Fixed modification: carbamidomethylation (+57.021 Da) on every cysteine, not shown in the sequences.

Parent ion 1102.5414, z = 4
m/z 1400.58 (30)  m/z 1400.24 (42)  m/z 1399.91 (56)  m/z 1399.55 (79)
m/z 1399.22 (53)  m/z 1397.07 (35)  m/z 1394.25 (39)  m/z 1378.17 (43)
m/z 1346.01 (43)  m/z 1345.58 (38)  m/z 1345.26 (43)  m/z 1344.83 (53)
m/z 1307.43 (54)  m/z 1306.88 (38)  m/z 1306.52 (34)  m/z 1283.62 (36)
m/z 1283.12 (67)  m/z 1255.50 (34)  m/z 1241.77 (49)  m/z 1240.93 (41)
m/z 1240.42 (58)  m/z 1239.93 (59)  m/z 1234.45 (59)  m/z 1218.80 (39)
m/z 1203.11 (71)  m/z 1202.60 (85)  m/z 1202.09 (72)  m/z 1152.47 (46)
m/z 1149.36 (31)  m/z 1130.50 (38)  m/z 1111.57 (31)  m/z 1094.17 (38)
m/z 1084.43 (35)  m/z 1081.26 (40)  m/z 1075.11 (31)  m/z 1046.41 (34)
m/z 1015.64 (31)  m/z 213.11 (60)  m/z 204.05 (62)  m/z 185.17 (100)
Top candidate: VLYDAELSQMQTHVSDTSVVLSM[+15.9949]DNNRNLDLDSIIAEVR (prob. 70%); alternatively VLYDAELSQM[+15.9949]QTHVSDTSVVLSMDNNRNLDLDSIIAEVR (prob. 20%)
Too few site-determining ions to place the modification firmly.
Source protein: Keratin, type II cytoskeletal 4 (KRT4, P19013)
Observed mass: 4406.136 Da
Assigned peaks, assuming the first: 185.17 (a2) | 1202.60 (b22^2) | 1202.09 (y21^2 or y32^3) | 213.11 (b2) | 1239.93 (y33^3) | 1399.22 (y37^3) | 1152.47 (y20^2) | 1130.50 (y10) | 1397.07 (y25^2) | 1306.52 (y35^3) | 1015.64 (y9)

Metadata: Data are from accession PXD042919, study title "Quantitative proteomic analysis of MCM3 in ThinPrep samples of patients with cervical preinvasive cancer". Species of origin: Homo sapiens. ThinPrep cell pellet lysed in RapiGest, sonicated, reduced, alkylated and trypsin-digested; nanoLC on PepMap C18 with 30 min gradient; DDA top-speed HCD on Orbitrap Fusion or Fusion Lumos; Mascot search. The sample: material: cervical cytology cells (ThinPrep liquid-based sample); method: Orbitrap Fusion, DDA. Protease used: trypsin. Low-resolution MS/MS; allow 0.5 m/z on fragment masses.